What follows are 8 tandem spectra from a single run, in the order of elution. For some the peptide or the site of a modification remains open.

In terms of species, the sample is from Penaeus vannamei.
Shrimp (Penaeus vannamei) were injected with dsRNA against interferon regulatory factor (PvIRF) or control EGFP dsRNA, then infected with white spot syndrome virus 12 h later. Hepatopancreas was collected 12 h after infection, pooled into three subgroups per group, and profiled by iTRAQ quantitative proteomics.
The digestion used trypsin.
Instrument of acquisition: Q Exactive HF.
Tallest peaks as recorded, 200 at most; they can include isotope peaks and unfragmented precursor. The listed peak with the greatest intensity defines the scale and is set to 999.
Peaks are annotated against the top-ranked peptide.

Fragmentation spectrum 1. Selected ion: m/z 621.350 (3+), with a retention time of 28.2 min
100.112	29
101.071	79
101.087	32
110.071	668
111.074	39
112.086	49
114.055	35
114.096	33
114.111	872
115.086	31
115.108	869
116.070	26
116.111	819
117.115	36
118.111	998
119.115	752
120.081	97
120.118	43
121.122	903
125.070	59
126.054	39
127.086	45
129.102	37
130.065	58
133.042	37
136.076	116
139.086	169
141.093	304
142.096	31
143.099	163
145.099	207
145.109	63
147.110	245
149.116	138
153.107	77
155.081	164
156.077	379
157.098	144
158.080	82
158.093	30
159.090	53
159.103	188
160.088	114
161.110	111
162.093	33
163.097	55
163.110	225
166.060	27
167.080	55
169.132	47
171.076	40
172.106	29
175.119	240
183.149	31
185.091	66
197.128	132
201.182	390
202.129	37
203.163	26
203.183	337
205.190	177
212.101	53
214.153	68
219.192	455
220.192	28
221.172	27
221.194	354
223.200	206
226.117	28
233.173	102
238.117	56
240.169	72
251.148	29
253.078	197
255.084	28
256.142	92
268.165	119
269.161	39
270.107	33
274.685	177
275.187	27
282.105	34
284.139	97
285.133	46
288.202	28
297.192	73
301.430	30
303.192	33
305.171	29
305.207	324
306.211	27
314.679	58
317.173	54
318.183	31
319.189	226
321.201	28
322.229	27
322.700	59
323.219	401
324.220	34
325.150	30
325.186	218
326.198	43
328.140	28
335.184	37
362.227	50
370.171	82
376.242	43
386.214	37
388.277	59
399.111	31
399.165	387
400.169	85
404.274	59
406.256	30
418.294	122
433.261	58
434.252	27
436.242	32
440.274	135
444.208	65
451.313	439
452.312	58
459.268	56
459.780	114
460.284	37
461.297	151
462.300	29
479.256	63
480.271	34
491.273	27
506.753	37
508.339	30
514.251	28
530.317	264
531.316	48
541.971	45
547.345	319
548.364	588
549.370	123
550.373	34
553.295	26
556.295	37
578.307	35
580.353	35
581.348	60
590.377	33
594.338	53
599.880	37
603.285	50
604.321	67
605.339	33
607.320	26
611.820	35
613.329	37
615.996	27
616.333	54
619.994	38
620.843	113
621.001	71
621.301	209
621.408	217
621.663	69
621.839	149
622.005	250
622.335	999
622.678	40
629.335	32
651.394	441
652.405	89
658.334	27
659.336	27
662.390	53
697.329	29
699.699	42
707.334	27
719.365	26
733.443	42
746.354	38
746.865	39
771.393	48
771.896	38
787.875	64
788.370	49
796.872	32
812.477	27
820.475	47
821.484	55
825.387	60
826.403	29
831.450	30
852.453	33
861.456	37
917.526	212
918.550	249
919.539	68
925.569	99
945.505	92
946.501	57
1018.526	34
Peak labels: 451.313 y1, 548.364 y2, 274.685 y2^2, 733.443 y4, 820.475 y5, 917.526 y6, 459.268 y6^2, 547.345 b2, 322.700 b3^2, 945.505 b5, 530.317 b2-17, 556.295 b7-18^2, 159.090 imm(W), 305.207 whole tag, 114.111 reporter, 115.108 reporter, 116.111 reporter, 117.115 reporter, 118.111 reporter, 119.115 reporter, 120.118 reporter, 121.122 reporter, 275.187 y2^2 M+1, 306.211 whole tag M+1, 531.316 b2-17 M+1, 549.370 y2 M+1, 550.373 y2 M+2, 946.501 b5 M+1
Possible peptides:
1) NK[+304.2054]PWDPSANPK[+304.2054] (99%)
Formula: C70[13C]14H132N22[15N]2O23
Calculated mass: 1861.0308 Da
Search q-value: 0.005
Precursor neutral mass: 1861.028 Da

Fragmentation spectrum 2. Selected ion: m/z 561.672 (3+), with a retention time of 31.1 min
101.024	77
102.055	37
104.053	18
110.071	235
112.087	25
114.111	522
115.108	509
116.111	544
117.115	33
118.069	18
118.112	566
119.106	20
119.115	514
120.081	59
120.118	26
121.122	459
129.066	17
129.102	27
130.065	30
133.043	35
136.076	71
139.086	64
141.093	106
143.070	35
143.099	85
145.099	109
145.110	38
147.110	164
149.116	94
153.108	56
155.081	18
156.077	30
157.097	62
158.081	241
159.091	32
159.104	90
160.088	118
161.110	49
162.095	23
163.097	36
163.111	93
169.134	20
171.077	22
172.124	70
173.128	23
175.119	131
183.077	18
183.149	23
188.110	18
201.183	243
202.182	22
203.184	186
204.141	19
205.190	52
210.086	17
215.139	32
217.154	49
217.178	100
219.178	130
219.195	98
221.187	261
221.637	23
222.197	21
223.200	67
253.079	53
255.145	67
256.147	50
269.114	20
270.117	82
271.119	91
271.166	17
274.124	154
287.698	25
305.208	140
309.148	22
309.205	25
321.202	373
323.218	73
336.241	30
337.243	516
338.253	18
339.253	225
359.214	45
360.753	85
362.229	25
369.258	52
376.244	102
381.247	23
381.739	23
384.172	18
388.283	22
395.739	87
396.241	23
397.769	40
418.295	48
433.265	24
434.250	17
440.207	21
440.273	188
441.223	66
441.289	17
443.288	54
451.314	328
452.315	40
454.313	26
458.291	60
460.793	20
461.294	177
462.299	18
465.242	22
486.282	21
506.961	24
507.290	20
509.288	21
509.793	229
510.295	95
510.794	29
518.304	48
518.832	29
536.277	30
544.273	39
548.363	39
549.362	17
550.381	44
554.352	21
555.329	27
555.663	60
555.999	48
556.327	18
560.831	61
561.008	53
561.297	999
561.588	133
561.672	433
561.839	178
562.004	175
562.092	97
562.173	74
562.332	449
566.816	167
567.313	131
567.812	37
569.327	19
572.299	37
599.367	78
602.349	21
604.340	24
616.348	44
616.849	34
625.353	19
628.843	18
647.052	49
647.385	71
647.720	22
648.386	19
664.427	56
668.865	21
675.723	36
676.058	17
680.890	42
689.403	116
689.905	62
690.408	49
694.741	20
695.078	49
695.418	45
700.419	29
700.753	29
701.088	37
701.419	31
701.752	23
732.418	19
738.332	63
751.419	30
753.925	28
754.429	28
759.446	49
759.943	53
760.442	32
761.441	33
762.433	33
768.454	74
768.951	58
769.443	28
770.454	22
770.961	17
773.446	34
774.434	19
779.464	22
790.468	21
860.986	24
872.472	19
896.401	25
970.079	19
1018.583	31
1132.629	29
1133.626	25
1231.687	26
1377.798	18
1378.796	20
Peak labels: 451.314 y1, 550.381 y2, 664.427 y3, 779.464 y4, 418.295 b1, 287.698 b2^2, 790.468 b4, 395.739 b4^2, 1018.583 b6, 509.793 b6^2, 1132.629 b7, 566.816 b7^2, 1231.687 b8, 616.348 b8^2, 761.441 y4-18, 762.433 y4-17, 773.446 b4-17, 555.329 p-18^3, 555.663 p-17^3, 102.055 imm(E), 112.087 imm(R-17), 114.111 reporter, 115.108 reporter, 116.111 reporter, 117.115 reporter, 118.112 reporter, 119.106 reporter, 119.115 reporter, 120.118 reporter, 121.122 reporter, 396.241 b4^2 M+1, 452.315 y1 M+1, 510.295 b6^2 M+1, 510.794 b6^2 M+2, 555.999 p-17^3 M+1, 567.313 b7^2 M+1, 567.812 b7^2 M+2, 616.849 b8^2 M+1, 1133.626 b7 M+1
Possible peptides:
1) [+304.2054]-LRSEIDNVK[+304.2054] selected as M+1 (50%)
2) another sequence or form (50%)
Precursor neutral mass: 1681.994 Da (M+1 peak)

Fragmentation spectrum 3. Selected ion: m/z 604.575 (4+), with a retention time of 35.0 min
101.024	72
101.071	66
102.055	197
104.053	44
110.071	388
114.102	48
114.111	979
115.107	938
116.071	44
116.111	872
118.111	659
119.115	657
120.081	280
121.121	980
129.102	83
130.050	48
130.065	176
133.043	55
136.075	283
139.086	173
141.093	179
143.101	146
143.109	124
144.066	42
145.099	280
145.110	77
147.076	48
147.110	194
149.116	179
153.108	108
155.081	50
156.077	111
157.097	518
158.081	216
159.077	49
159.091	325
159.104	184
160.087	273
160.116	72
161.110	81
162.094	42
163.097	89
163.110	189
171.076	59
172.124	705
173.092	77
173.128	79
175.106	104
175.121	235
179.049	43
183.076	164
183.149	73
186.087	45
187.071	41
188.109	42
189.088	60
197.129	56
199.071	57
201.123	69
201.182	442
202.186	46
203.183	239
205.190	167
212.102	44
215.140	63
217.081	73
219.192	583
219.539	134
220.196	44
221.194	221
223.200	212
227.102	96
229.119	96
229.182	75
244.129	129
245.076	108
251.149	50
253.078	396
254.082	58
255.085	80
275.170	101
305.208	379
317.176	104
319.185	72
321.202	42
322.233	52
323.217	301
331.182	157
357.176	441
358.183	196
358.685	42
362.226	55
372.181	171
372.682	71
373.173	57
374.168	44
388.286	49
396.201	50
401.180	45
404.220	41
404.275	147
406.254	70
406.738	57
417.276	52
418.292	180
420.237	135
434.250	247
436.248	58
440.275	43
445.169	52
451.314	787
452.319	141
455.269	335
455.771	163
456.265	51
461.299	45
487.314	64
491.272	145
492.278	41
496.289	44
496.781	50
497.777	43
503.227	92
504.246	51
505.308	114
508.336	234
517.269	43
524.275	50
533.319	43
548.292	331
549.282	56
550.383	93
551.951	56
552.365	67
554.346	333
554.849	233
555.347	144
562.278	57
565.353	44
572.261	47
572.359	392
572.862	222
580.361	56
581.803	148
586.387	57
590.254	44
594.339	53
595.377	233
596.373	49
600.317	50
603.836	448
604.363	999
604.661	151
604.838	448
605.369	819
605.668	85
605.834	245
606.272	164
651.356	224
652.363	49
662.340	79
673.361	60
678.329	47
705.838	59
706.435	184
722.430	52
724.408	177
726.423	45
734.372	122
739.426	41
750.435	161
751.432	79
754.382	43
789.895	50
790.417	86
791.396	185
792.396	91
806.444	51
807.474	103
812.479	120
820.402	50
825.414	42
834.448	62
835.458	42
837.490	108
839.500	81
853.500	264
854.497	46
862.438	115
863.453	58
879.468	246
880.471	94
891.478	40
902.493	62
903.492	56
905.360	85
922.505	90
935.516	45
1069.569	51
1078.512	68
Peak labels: 451.314 y1, 508.336 y2, 724.408 y4, 837.490 y5, 406.254 b1, 594.339 b3, 651.356 b4, 750.435 b5, 879.468 b6, 722.430 a5, 600.317 p-17^4, 102.055 imm(E), 305.208 whole tag, 114.102 reporter, 114.111 reporter, 115.107 reporter, 116.111 reporter, 118.111 reporter, 119.115 reporter, 121.121 reporter, 452.319 y1 M+1, 652.363 b4 M+1, 751.432 b5 M+1, 880.471 b6 M+1
Possible peptides:
1) [+304.2054]-TSTGVEIN[+0.9840]AGGTNALESGK[+304.2054] (50%)
2) [+304.2054]-TSTGVEINAGGTN[+0.9840]ALESGK[+304.2054] (30%)
3) [+304.2054]-TSTGVEINAGGTNALESGK[+304.2054] selected as M+1 (5%)
Precursor neutral mass: 2414.271 Da

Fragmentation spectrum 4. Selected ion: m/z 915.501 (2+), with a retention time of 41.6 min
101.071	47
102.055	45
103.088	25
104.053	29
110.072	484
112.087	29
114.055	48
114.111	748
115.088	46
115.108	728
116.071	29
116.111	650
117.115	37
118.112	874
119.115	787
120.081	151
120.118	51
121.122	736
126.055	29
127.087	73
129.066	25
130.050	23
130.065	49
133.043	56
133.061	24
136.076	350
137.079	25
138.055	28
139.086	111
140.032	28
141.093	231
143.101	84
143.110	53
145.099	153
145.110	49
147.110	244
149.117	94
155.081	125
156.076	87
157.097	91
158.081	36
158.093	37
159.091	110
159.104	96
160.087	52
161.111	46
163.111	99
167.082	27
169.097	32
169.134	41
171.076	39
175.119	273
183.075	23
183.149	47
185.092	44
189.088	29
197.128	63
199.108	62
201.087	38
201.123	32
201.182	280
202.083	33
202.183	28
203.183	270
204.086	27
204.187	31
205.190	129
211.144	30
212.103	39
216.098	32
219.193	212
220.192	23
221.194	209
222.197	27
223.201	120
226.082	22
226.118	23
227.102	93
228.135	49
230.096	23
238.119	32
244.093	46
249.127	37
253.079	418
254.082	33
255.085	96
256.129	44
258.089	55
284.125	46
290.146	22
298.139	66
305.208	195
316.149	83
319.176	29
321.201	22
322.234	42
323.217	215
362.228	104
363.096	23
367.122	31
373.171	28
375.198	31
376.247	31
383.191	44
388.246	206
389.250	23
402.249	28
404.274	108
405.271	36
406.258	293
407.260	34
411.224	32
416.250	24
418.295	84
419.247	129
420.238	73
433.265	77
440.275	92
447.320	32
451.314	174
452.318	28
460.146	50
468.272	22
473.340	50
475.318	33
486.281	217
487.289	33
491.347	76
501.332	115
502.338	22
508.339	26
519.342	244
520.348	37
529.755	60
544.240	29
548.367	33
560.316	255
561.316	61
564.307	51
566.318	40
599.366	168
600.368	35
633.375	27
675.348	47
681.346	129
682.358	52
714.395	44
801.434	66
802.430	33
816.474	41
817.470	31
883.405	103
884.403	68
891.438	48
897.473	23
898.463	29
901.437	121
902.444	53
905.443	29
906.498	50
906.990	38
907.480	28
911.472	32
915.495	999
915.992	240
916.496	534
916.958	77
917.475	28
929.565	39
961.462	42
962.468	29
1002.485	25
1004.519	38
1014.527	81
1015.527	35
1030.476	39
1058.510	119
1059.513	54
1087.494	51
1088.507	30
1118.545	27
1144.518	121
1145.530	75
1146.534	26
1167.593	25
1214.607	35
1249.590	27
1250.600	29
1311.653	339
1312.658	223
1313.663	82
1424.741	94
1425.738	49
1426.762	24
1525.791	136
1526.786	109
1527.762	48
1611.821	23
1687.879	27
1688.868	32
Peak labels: 175.119 y1, 319.176 y3, 560.316 y5, 675.348 y6, 901.437 y8, 1014.527 y9, 1214.607 y11, 1311.653 y12, 1424.741 y13, 406.258 b1, 519.342 b2, 816.474 b5, 929.565 b6, 158.093 y1-17, 501.332 b2-18, 491.347 a2, 906.498 p-18^2, 915.495 p^2, 101.071 imm(Q), 102.055 imm(E), 112.087 imm(R-17), 114.111 reporter, 115.108 reporter, 116.111 reporter, 117.115 reporter, 118.112 reporter, 119.115 reporter, 120.118 reporter, 121.122 reporter, 407.260 b1 M+1, 502.338 b2-18 M+1, 520.348 b2 M+1, 561.316 y5 M+1, 817.470 b5 M+1, 902.444 y8 M+1, 915.992 p^2 M+1, 1015.527 y9 M+1, 1312.658 y12 M+1, 1313.663 y12 M+2, 1425.738 y13 M+1
Possible peptides:
1) [+304.2054]-TLPAELPEDLQGSR (99%)
Formula: C72[13C]7H132N21[15N]O27
Calculated mass: 1828.9837 Da
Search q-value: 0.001
Precursor neutral mass: 1828.987 Da
Termini: one end was not made by the enzyme

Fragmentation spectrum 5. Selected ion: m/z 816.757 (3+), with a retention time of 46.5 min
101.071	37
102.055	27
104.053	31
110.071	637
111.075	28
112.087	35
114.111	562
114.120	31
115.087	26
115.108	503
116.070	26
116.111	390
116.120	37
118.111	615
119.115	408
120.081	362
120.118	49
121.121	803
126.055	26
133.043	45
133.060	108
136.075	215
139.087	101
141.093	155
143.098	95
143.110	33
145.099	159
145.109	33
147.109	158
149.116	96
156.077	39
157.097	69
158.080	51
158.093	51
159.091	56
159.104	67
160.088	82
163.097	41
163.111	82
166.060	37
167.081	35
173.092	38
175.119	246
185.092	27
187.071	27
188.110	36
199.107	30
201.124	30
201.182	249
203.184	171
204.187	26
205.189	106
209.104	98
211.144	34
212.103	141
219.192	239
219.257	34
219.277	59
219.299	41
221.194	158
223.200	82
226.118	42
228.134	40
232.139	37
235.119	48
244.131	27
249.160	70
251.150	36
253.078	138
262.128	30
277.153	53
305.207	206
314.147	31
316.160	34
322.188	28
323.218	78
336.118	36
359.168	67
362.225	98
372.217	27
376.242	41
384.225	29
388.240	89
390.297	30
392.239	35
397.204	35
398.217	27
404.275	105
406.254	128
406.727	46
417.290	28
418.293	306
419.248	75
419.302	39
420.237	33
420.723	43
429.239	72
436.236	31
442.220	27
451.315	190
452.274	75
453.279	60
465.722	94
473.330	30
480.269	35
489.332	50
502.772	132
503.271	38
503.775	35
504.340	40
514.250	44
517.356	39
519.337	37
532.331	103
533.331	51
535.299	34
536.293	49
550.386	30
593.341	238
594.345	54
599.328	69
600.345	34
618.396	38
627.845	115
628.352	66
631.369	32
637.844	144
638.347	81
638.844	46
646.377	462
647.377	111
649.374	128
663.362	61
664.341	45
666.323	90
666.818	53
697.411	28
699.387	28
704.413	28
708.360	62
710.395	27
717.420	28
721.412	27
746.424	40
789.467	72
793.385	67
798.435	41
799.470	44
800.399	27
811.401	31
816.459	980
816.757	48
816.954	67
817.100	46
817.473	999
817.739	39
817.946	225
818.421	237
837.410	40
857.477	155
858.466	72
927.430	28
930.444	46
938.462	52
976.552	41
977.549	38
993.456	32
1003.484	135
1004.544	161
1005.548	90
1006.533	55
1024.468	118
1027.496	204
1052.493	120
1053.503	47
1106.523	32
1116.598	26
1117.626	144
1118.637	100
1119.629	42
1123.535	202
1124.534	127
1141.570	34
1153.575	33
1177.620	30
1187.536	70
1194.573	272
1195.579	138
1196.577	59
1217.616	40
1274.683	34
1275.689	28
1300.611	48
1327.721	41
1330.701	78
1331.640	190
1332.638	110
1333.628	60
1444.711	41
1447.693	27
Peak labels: 175.119 y1, 232.139 y2, 593.341 y5, 708.360 y6, 837.410 y7, 938.462 y8, 1052.493 y9, 1123.535 y10, 1194.573 y11, 1331.640 y12, 666.323 y12^2, 1444.711 y13, 419.248 b2, 532.331 b3, 646.377 b4, 857.477 b6, 1004.544 b7, 1117.626 b8, 627.845 b9^2, 663.362 b10^2, 158.093 y1-17, 316.160 y3-17, 429.239 y4-17, 1106.523 y10-17, 504.340 a3, 976.552 a7, 816.757 p^3, 322.188 internal IHA, 359.168 internal PNF, 398.217 internal FIH, 102.055 imm(E), 110.071 imm(H), 112.087 imm(R-17), 114.111 reporter, 114.120 reporter, 115.108 reporter, 116.111 reporter, 116.120 reporter, 118.111 reporter, 119.115 reporter, 120.118 reporter, 121.121 reporter, 111.075 imm(H) M+1, 533.331 b3 M+1, 594.345 y5 M+1, 628.352 b9^2 M+1, 647.377 b4 M+1, 977.549 a7 M+1, 1005.548 b7 M+1, 1053.503 y9 M+1, 1118.637 b8 M+1, 1124.534 y10 M+1, 1195.579 y11 M+1, 1196.577 y11 M+2, 1332.638 y12 M+1
Possible peptides:
1) [+304.2054]-GGINPNFIHAANTEDFLTGR (99%)
Formula: C101[13C]7H166N31[15N]O33
Calculated mass: 2447.2500 Da
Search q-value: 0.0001
Precursor neutral mass: 2447.249 Da
Termini: one end was not made by the enzyme

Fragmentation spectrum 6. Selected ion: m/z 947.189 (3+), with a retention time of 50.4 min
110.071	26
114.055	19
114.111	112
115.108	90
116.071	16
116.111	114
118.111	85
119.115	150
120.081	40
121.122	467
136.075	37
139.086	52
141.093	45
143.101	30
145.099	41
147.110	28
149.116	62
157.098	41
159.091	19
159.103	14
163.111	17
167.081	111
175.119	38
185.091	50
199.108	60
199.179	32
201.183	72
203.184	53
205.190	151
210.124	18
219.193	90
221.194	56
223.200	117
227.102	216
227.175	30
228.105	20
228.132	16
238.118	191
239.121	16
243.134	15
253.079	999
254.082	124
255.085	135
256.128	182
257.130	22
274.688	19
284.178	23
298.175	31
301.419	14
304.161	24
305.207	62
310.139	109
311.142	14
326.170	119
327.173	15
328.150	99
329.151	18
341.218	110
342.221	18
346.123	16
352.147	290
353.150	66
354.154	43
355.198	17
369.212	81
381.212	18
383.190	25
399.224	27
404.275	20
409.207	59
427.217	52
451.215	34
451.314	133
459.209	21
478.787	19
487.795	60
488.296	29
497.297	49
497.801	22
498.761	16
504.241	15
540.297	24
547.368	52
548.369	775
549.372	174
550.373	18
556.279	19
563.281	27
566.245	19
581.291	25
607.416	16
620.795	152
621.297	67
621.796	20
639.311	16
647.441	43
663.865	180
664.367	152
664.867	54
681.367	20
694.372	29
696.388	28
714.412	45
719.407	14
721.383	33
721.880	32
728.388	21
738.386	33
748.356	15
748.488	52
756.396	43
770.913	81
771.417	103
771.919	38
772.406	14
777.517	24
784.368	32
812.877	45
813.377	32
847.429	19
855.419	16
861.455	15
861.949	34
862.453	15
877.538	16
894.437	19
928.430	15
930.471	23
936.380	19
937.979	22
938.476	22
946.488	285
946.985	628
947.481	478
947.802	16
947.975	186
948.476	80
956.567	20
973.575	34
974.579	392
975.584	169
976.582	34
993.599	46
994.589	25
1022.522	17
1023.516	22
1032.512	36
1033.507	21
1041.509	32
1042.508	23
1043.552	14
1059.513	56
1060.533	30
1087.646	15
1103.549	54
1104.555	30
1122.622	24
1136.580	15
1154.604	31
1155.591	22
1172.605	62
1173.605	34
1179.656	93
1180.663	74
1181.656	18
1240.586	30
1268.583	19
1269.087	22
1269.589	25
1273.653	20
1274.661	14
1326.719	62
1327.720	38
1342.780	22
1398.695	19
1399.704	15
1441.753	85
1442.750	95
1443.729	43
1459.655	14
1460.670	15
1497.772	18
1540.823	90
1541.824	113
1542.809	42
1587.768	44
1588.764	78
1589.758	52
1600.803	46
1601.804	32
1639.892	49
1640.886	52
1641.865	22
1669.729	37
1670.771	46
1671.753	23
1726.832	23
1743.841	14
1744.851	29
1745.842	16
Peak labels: 451.314 y1, 548.369 y2, 274.688 y2^2, 647.441 y3, 748.488 y4, 877.538 y5, 974.579 y6, 487.795 y6^2, 1087.646 y7, 1342.780 y10, 227.175 b2, 714.412 b7, 930.471 b9, 1059.513 b10, 1172.605 b11, 1398.695 b13, 1497.772 b14, 956.567 y6-18, 478.787 y6-18^2, 540.297 b5-18, 696.388 b7-18, 1041.509 b10-18, 1154.604 b11-18, 199.179 a2, 238.118 internal PSA-18, 256.128 internal PSA, 298.175 internal TVP, 310.139 internal PET-18, 326.170 internal PEV, 328.150 internal PET, 346.123 internal TDE, 355.198 internal VPSA, 369.212 internal PSAI, 427.217 internal PETV, 459.209 internal TDEL, 581.291 internal PEVPSA, 114.111 reporter, 115.108 reporter, 116.111 reporter, 118.111 reporter, 119.115 reporter, 121.122 reporter, 239.121 internal PSA-18 M+1, 257.130 internal PSA M+1, 311.142 internal PET-18 M+1, 327.173 internal PEV M+1, 329.151 internal PET M+1, 488.296 y6^2 M+1, 549.372 y2 M+1, 550.373 y2 M+2, 975.584 y6 M+1, 976.582 y6 M+2, 1042.508 b10-18 M+1, 1173.605 b11 M+1, 1399.704 b13 M+1
Possible peptides:
1) LLETTGVTDELPEVPSAIPETVPK[+304.2054] (90%)
Formula: C120[13C]7H211N28[15N]O43
Calculated mass: 2838.5421 Da
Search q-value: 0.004
Precursor neutral mass: 2838.545 Da

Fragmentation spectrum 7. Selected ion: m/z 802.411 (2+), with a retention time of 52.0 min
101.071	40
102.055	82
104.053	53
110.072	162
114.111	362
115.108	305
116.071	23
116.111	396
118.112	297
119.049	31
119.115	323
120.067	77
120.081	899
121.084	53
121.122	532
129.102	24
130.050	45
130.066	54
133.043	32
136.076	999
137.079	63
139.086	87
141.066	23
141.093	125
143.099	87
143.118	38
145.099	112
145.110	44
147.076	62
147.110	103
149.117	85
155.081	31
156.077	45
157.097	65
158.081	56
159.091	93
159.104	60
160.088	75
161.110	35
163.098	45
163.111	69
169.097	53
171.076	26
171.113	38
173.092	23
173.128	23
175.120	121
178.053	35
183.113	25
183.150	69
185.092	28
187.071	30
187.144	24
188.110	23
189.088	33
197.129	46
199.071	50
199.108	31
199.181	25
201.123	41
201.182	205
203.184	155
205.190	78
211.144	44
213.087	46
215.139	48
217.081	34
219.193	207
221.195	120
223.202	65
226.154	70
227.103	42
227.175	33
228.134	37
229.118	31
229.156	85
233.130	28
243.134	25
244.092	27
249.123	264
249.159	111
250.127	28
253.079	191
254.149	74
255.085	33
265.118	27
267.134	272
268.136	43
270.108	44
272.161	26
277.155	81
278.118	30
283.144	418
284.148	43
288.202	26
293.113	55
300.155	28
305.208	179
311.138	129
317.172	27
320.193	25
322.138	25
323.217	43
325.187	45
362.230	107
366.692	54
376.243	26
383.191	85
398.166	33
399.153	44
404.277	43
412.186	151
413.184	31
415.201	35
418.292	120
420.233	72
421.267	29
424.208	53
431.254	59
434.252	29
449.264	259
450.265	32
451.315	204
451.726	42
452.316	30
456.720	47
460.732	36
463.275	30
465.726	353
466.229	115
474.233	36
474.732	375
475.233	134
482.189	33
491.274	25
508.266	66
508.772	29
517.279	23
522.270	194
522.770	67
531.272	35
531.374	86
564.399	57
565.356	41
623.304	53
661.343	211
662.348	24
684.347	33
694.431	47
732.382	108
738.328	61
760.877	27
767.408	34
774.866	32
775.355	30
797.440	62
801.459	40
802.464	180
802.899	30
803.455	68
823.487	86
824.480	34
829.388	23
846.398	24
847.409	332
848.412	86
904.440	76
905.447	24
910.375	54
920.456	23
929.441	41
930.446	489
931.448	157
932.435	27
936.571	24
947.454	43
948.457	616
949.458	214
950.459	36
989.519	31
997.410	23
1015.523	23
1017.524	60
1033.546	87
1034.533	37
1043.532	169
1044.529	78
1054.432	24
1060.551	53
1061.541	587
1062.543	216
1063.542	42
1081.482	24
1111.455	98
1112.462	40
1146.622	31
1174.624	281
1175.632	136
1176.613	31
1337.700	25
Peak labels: 267.134 y2, 362.230 b1, 449.264 b2, 661.343 b4, 732.382 b5, 847.409 b6, 948.457 b7, 1061.541 b8, 1174.624 b9, 102.055 y1-18, 249.123 y2-18, 412.186 y3-18, 431.254 b2-18, 930.446 b7-18, 1043.532 b8-18, 421.267 a2, 920.456 a7, 1033.546 a8, 1146.622 a9, 157.097 internal SP-28, 185.092 internal SP, 187.071 internal DA, 187.144 internal TI-28, 189.088 internal DT-28, 197.129 internal TI-18, 199.071 internal DT-18, 199.181 internal II-28, 213.087 internal PD, 215.139 internal TI, 217.081 internal DT, 227.175 internal II, 249.159 internal IY-28, 277.155 internal IY, 283.144 internal YF-28, 311.138 internal YF, 399.153 internal PDAD, 136.076 imm(Y), 114.111 reporter, 115.108 reporter, 116.111 reporter, 118.112 reporter, 119.115 reporter, 121.122 reporter, 137.079 imm(Y) M+1, 250.127 y2-18 M+1, 268.136 y2 M+1, 284.148 internal YF-28 M+1, 450.265 b2 M+1, 662.348 b4 M+1, 848.412 b6 M+1, 931.448 b7-18 M+1, 949.458 b7 M+1, 950.459 b7 M+2, 1044.529 b8-18 M+1, 1062.543 b8 M+1, 1063.542 b8 M+2, 1175.632 b9 M+1
Possible peptides:
1) [+304.2054]-GSPDADTIIYFT (99%)
Formula: C66[13C]7H110N15[15N]O24
Calculated mass: 1602.8084 Da
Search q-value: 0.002
Precursor neutral mass: 1602.807 Da
Termini: one end was not made by the enzyme

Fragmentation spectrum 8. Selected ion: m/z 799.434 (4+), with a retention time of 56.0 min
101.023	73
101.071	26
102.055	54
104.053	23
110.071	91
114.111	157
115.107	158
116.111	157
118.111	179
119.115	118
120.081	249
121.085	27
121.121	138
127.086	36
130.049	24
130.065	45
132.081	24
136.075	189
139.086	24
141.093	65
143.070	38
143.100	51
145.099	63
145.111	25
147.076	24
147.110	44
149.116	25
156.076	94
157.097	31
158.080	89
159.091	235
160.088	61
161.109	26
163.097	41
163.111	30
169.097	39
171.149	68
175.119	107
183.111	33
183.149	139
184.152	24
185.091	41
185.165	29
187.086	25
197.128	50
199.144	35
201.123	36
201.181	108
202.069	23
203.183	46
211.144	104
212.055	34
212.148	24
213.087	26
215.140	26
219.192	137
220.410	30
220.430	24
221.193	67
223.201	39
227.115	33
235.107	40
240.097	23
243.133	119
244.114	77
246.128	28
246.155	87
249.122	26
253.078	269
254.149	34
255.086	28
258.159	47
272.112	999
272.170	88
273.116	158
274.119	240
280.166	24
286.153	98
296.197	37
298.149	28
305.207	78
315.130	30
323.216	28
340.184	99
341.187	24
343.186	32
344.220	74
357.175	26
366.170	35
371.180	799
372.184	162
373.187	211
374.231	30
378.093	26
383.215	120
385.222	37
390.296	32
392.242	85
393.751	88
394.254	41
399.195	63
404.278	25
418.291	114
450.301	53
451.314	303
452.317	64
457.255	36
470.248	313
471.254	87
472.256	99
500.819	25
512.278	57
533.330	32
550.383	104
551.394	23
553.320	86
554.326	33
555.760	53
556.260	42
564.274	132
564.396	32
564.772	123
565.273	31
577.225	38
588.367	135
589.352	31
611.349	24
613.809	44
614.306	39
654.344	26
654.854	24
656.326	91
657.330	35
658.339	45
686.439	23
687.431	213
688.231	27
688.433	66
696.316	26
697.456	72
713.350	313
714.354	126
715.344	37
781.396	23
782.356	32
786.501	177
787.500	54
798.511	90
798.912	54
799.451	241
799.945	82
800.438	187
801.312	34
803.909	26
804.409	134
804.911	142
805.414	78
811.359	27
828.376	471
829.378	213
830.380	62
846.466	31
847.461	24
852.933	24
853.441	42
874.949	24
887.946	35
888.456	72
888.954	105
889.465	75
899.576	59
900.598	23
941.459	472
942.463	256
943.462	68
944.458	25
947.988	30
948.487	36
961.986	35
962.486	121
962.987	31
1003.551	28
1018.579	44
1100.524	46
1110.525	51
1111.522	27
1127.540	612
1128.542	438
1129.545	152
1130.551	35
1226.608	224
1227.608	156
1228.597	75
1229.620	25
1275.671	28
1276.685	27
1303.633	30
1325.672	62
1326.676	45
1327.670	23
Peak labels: 451.314 y1, 550.383 y2, 697.456 y3, 1018.579 y6, 1275.671 y8, 392.242 b1, 588.367 b3, 687.431 b4, 786.501 b5, 899.576 b6, 101.071 imm(Q), 102.055 imm(E), 136.075 imm(Y), 114.111 reporter, 115.107 reporter, 116.111 reporter, 118.111 reporter, 119.115 reporter, 121.121 reporter, 452.317 y1 M+1, 688.433 b4 M+1, 787.500 b5 M+1
Possible peptides:
1) [+304.2054]-SPVVVLTTENFENAIEQGYTFVK[+304.2054] selected as M+1 (40%)
2) [+304.2054]-SPVVVLTTEN[+0.9840]FENAIEQGYTFVK[+304.2054] (25%)
3) [+304.2054]-SPVVVLTTENFEN[+0.9840]AIEQGYTFVK[+304.2054] (20%)
4) another sequence or form (15%)
Precursor neutral mass: 3193.707 Da (M+1 peak)